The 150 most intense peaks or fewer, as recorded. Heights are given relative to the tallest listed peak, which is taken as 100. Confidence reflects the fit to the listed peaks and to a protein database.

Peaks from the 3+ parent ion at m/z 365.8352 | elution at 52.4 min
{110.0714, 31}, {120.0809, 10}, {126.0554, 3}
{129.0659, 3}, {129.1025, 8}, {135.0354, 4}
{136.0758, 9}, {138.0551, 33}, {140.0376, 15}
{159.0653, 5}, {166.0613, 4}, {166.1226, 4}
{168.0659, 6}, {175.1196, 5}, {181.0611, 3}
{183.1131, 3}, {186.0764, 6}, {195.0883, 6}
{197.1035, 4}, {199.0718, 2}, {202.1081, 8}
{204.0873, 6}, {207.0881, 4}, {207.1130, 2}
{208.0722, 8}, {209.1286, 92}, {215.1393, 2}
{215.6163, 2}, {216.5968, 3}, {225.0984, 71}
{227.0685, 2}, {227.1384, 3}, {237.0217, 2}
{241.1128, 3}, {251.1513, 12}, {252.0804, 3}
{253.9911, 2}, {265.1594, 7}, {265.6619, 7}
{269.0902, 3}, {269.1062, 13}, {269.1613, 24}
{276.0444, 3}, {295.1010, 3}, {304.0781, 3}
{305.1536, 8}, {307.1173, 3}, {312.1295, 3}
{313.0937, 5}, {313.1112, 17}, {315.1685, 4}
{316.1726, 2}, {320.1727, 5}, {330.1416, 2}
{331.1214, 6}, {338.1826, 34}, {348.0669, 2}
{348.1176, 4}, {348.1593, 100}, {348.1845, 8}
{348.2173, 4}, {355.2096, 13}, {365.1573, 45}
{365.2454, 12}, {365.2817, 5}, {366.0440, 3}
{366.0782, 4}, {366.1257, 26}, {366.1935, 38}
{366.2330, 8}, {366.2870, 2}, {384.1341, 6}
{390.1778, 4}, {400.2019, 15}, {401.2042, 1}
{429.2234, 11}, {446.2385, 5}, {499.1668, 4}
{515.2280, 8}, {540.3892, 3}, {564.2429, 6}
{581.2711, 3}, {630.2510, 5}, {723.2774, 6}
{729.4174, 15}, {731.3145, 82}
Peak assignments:
  269.16 y2+
  400.20 y3+
  515.23 y4+
  630.25 y5+
  225.10 b2+
  338.18 b3+
  581.27 b5+
  251.15 y2-H2O+
  207.09 b2-H2O+
  320.17 b3-H2O+
  564.24 b5-NH3+
  197.10 a2+
  384.13 internal-DMH
  110.07 H immonium
  401.20 y3+ isotope
Candidates, best first:
- SHIQDDMHL, 99%
Modified residues: none | Error: +2.1 ppm | Explained intensity: 23% | Bonds covered: 6 of 8 | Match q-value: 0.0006 | Neutral mass: 1094.484 Da

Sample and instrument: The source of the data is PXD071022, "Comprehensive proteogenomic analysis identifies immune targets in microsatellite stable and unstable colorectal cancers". Sample species: Homo sapiens. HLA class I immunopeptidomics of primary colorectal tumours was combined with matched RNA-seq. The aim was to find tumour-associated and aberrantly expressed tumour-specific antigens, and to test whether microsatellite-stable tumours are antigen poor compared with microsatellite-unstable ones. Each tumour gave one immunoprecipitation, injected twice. Sample details: material: primary tumor tissue (colon); clinical group: colorectal adenocarcinoma; extract: HLA class I peptides (W6/32 immunoprecipitation). Take into account that no protease digestion was applied to these peptides. Instrument = Orbitrap Ascend.